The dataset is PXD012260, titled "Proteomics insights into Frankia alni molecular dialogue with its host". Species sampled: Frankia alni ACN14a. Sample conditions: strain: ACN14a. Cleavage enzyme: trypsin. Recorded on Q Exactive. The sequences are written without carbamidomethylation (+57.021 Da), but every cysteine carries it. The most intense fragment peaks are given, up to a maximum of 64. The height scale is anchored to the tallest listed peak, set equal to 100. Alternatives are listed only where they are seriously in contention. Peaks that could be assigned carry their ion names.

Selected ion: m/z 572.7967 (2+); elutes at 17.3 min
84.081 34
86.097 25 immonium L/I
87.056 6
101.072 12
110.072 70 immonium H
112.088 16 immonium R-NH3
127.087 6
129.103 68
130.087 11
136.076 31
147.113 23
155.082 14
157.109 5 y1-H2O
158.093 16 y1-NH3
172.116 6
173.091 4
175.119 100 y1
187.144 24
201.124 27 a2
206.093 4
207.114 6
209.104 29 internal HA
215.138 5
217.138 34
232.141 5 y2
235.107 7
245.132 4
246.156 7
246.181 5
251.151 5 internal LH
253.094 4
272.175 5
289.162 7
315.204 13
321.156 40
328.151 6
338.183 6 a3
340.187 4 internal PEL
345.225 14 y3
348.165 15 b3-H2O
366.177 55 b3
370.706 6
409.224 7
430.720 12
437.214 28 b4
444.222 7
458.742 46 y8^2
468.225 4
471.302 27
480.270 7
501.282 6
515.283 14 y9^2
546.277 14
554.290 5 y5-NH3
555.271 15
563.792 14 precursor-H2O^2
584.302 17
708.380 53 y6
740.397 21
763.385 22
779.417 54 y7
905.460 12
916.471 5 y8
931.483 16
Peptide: DLHAHPELGR (99%)
Mods: none
Chemical formula: C49H77N17O15
Precursor mass error: +0.3 ppm
Matched intensity: 51%
Bonds covered: 7 of 9
Residues whose order the peaks leave open: H5-E7